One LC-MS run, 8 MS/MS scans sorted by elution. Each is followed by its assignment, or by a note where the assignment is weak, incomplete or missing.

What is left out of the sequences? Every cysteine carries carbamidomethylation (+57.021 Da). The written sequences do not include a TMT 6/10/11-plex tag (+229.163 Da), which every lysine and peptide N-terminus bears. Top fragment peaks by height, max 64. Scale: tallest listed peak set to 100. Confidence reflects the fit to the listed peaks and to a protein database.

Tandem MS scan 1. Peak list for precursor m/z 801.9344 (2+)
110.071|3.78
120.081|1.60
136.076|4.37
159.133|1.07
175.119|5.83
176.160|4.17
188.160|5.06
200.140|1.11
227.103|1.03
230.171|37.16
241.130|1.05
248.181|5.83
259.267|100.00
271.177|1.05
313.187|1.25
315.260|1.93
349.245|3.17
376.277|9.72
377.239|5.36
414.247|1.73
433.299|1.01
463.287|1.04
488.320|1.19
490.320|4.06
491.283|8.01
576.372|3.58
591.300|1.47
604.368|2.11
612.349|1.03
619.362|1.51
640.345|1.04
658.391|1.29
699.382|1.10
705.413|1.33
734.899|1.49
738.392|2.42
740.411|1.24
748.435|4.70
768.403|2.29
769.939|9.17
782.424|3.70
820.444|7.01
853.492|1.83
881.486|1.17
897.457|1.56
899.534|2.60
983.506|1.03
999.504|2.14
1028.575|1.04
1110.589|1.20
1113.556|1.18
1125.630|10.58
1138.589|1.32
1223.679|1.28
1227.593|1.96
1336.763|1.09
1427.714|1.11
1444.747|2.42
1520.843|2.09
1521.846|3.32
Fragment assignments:
y1: 376.277
y2: 490.320
y3: 619.362
y4: 782.424
y5: 897.457
b1: 377.239
b2: 491.283
b3: 604.368
b4: 705.413
b5: 820.444
b6: 983.506
a1: 349.245
a2: 463.287
a3: 576.372
immonium F: 120.081
immonium Y: 136.076
cleaved tag: 230.171
Top candidate: FNITDYENK picked at isotope +1 (0.99)

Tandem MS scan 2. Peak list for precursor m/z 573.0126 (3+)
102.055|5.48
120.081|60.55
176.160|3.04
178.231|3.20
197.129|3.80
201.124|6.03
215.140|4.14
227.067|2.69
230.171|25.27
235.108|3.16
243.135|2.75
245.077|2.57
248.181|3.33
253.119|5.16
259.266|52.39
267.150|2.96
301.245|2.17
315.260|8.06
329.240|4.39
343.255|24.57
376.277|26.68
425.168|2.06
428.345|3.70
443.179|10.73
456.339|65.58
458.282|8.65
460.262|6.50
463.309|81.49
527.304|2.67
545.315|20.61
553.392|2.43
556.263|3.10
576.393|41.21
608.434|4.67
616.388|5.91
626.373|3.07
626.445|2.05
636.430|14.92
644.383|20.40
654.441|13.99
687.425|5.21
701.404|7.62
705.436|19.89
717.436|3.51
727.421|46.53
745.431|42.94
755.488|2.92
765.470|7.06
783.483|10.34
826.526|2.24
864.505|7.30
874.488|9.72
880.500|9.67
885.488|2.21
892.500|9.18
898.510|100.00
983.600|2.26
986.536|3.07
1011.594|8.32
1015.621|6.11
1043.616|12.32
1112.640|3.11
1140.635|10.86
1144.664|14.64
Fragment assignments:
y1: 376.277
y2: 463.309
y3: 576.393
y4: 705.436
b1: 343.255
b2: 456.339
b3: 553.392
b4: 654.441
b5: 783.483
b6: 898.510
b7: 1011.594
b8: 1140.635
y4-18: 687.425
b4-18: 636.430
b5-18: 765.470
b6-18: 880.500
a1: 315.260
a2: 428.345
a4: 626.445
a5: 755.488
a7: 983.600
a8: 1112.640
internal IS: 201.124
internal LE-28: 215.140
internal ED-18: 227.067
internal LE: 243.135
internal ED: 245.077
internal PTED: 443.179
internal PTEDL: 556.263
immonium E: 102.055
cleaved tag: 230.171
Top candidate: ILPTEDLEISK picked at isotope +1 (0.99)

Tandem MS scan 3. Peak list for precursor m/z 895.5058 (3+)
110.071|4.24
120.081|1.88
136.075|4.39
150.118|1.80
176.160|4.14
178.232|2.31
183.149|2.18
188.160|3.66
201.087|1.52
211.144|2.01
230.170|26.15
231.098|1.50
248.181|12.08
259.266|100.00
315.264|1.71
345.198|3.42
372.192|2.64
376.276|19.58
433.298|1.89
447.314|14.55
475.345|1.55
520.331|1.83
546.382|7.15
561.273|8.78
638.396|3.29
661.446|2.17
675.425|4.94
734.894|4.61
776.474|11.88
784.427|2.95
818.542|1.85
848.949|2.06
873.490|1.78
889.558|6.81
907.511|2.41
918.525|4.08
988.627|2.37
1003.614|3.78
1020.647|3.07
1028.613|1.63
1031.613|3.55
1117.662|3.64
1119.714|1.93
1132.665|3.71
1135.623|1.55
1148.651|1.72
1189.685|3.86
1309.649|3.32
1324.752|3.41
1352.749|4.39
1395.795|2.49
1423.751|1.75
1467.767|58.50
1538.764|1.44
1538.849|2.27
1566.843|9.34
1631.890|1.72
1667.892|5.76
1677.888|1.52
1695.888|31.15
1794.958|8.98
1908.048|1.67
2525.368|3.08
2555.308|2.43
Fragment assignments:
y1: 376.276
y2: 447.314
y3: 546.382
y4: 675.425
y5: 776.474
y6: 889.558
y7: 988.627
y8: 1117.662
b1: 345.198
b3: 561.273
b4: 918.525
b5: 1031.613
b6: 1132.665
b7: 1189.685
b8: 1352.749
b9: 1467.767
b10: 1566.843
b11: 1695.888
b12: 1794.958
b13: 1908.048
b11-18: 1677.888
a8: 1324.752
a10: 1538.849
a11: 1667.892
internal TE: 231.098
immonium Y: 136.075
cleaved tag: 230.170
Top candidate: DTDKLTGYDVEVITEVAK picked at isotope +1 (0.99)

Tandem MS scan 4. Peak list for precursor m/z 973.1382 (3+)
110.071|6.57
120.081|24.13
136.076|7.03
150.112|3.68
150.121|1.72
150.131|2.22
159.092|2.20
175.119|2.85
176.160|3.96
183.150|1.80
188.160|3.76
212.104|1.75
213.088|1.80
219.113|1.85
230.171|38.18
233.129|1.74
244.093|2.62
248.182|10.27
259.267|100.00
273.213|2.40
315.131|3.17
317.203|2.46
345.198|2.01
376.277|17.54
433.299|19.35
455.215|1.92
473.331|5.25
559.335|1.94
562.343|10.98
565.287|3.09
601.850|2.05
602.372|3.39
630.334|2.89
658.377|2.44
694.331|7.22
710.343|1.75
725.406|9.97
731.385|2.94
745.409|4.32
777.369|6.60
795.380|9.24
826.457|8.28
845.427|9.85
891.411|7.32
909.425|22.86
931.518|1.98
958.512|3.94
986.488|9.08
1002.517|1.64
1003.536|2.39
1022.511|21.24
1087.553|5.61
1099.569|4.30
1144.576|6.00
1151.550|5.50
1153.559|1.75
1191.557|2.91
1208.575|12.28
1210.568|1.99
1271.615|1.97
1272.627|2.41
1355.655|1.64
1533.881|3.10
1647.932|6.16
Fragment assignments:
y1: 376.277
y2: 433.299
y3: 562.343
y4: 725.406
y5: 826.457
y6: 986.488
y7: 1099.569
y9: 1271.615
b1: 317.203
b3: 565.287
b4: 694.331
b5: 795.380
b6: 909.425
b7: 1022.511
b8: 1151.550
b9: 1208.575
b10: 1355.655
b4-64: 630.334
b5-64: 731.385
b5-18: 777.369
b6-64: 845.427
b6-18: 891.411
b7-64: 958.512
b8-64: 1087.553
b9-64: 1144.576
b9-17: 1191.557
internal FA: 219.113
internal AGD: 244.093
internal AAGD: 315.131
immonium F: 120.081
immonium Y: 136.076
cleaved tag: 230.171
y9 iso1: 1272.627
Top candidate: STM[Oxidation]ETNIEGFFAAGDICTYEGK picked at isotope +2 (0.99)

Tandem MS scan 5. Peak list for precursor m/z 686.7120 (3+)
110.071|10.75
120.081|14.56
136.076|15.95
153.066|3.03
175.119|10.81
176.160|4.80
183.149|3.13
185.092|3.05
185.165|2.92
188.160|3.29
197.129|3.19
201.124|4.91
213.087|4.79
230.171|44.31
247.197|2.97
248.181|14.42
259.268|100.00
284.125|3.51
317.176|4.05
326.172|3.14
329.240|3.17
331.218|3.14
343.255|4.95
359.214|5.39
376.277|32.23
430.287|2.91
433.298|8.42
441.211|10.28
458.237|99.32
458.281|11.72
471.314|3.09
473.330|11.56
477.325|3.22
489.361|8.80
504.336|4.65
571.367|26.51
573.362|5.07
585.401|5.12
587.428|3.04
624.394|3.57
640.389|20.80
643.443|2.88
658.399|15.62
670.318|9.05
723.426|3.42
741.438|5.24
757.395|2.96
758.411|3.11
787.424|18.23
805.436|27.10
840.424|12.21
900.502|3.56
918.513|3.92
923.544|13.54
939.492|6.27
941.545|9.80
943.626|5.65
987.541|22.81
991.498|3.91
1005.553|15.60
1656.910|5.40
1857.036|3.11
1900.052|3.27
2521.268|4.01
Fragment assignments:
y1: 175.119
y4: 458.237
y6: 670.318
y8: 840.424
y9: 939.492
b1: 359.214
b2: 458.281
b3: 571.367
b4: 658.399
b5: 805.436
b6: 918.513
b7: 1005.553
y4-17: 441.211
b4-18: 640.389
b5-64: 741.438
b5-18: 787.424
b6-18: 900.502
b7-18: 987.541
a1: 331.218
a2: 430.287
internal PD-28: 185.092
internal LS: 201.124
internal PD: 213.087
internal PGE: 284.125
internal IPD: 326.172
cleaved tag: 230.171
Top candidate: EVLSM[Oxidation]LSLVGIPDPGER picked at isotope +1 (0.99)

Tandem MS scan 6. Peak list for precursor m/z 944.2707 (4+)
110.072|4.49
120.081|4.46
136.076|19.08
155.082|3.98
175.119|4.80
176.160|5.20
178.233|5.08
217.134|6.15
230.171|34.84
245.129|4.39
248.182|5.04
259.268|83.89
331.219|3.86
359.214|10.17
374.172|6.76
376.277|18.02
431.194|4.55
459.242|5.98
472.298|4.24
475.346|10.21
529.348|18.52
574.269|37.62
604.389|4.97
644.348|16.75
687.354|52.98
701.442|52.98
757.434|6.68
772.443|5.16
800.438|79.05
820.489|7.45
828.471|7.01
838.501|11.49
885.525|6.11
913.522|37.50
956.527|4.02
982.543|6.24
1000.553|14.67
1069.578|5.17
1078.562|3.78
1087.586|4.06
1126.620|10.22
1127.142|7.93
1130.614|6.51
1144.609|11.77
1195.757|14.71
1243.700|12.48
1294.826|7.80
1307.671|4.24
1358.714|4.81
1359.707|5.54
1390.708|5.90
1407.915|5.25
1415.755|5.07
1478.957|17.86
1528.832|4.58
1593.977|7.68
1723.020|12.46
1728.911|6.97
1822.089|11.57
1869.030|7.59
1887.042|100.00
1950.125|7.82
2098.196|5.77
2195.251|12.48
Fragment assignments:
y1: 376.277
y2: 475.346
y3: 604.389
y4: 701.442
y5: 838.501
y6: 1195.757
y7: 1294.826
y8: 1407.915
y9: 1478.957
y10: 1593.977
y11: 1723.020
y12: 1822.089
y14: 2098.196
y15: 2195.251
b2: 459.242
b3: 574.269
b4: 687.354
b5: 800.438
b6: 913.522
b7: 1000.553
b8: 1087.586
b9: 1144.609
b10: 1307.671
y5-18: 820.489
b7-18: 982.543
b8-18: 1069.578
b11-18: 1390.708
a5: 772.443
a6: 885.525
p^2+: 1887.042
internal GP: 155.082
internal PF-28: 217.134
internal PF: 245.129
internal PFE: 374.172
internal GPFE: 431.194
immonium H: 110.072
immonium F: 120.081
immonium Y: 136.076
cleaved tag: 230.171
Top candidate: NDDIIISSGYTIGPFEVEDALVKHPEVK picked at isotope +1 (0.99)

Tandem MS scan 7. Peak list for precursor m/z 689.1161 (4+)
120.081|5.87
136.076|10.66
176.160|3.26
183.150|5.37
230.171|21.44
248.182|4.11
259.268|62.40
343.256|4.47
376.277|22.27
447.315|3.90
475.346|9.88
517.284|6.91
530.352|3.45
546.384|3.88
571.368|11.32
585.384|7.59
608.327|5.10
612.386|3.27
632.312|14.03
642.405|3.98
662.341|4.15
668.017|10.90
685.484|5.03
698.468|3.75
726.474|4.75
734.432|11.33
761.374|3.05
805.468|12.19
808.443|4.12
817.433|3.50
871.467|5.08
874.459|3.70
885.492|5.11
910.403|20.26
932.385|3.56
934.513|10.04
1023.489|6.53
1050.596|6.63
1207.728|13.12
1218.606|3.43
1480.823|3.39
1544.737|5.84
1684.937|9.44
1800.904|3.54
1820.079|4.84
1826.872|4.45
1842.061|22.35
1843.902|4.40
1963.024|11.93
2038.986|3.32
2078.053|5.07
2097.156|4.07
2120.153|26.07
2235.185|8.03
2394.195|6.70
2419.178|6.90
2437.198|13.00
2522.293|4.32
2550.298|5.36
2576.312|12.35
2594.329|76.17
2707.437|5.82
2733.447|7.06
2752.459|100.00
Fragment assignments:
y6: 612.386
y9: 871.467
b3: 608.327
b5: 808.443
immonium F: 120.081
immonium Y: 136.076
cleaved tag: 230.171
Top candidate: TYNLSLDNGGDFIQIGSDGGLLPR picked at isotope +2 (0.25); else TYNLSLDN[Deamidated]GGDFIQIGSDGGLLPR picked at isotope +1 (0.05); else something else (0.70)
A deamidated peptide is hard to tell from a heavier isotope of the unmodified one.

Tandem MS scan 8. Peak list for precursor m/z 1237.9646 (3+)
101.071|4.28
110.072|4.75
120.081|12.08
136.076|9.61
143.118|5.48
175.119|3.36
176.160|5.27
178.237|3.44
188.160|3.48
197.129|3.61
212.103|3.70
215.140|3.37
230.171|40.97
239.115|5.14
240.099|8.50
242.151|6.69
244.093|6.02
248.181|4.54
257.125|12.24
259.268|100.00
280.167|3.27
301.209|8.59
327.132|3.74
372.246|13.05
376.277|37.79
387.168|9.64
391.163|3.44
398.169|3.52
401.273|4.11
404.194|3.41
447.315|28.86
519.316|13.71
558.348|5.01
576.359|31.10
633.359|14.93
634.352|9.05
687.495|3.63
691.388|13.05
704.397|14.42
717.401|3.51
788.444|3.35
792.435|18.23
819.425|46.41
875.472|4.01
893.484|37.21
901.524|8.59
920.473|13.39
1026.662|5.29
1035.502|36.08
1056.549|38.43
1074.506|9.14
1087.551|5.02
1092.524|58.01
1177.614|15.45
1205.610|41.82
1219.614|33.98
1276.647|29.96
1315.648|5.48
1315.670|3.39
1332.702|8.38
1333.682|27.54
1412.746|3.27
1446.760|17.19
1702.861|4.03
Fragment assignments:
y1: 376.277
y2: 447.315
y3: 576.359
y4: 691.388
y5: 792.435
y6: 893.484
y7: 1056.549
y8: 1219.614
y9: 1332.702
b1: 301.209
b2: 372.246
b3: 519.316
b4: 633.359
b5: 704.397
b6: 819.425
b7: 920.473
b8: 1035.502
b9: 1092.524
b10: 1205.610
b11: 1276.647
b13: 1446.760
b15: 1702.861
y3-18: 558.348
y3-17^2+: 280.167
y6-18: 875.472
y9-17: 1315.670
b9-18: 1074.506
b12-18: 1315.648
a10: 1177.614
internal TL-18: 197.129
internal TL: 215.140
internal IQ: 242.151
internal AGD: 244.093
internal QQ: 257.125
internal FAGD: 391.163
internal QQF: 404.194
immonium Q: 101.071
immonium F: 120.081
immonium Y: 136.076
cleaved tag: 230.171
Top candidate: AAFNADTDGLAGIQQFAGDATLLYYTTDEAK picked at isotope +2 (0.99)

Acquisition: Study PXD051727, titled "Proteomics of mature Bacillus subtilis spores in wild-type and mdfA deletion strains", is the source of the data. The sample derives from Bacillus subtilis PY79. Sample conditions: strain: PY79; material: mature spores; extract: high pH reversed-phase peptide fraction; fraction: 4. The proteins underwent trypsin digestion. The instrument was Orbitrap Fusion.